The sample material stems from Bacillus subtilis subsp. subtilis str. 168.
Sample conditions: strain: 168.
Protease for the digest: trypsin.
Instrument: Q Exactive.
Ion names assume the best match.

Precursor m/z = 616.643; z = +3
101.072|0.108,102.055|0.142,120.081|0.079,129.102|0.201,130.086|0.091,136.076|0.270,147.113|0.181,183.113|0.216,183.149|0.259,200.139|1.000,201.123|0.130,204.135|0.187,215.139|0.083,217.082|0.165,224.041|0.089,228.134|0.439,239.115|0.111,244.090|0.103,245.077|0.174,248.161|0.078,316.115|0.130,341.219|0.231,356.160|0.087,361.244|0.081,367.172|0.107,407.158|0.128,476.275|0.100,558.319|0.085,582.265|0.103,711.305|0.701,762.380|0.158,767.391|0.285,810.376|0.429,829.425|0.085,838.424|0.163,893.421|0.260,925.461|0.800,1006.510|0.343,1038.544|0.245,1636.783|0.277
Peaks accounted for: y1+ +K 147.11 | y2+ +T 248.16 | y3+ +L 361.24 | y4+ +D 476.28 | y6+ +YQ 767.39 | y7+ +A 838.42 | y8+ +S 925.46 | y9+ +I 1038.54 | b2+ +TH 239.12 | b3+ +Q 367.17 | b5+ +SQ 582.27 | b6+ +E 711.31 | b6++ 356.16 | b7+ +V 810.38 | y1-H2O+ 129.10 | y1-NH3+ 130.09 | int IS-H2O 183.11 | int IS 201.12 | int LT 215.14 | int QD 244.09 | int YQD 407.16 | imm(Q) 101.07 | imm(E) 102.06 | imm(Y) 136.08
Peptide call: THQSQEVISAYQDLTK
Estimated probability: 99%
PTMs: none
Chemical formula: C79H126N22O29
Calculated mass: 1846.9061 Da
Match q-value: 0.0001
Observed mass: 1846.907 Da
Order not shown by the fragments: T1-H2, S4-Q5, Y11-Q12